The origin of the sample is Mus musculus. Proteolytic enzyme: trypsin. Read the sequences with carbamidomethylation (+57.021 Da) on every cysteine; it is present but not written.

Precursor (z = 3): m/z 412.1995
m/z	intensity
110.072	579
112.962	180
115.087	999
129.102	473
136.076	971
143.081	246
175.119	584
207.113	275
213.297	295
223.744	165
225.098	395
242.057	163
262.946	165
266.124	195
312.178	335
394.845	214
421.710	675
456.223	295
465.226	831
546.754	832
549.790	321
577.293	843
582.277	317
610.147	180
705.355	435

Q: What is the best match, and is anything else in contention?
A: {"AAYSHQHQHR": "99%"}

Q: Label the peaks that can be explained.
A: H immonium 110.072; a2 115.087; Y immonium 136.076; b2 143.081; y1 175.119; int. SH 225.098; int. HQ 266.124; y2 312.178; y6 2+ 421.710; y7-H2O 2+ 456.223; y7 2+ 465.226; y8 2+ 546.754; y4 577.293; y9 2+ 582.277; y5 705.355

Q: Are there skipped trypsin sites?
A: No missed sites.

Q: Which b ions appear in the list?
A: b2.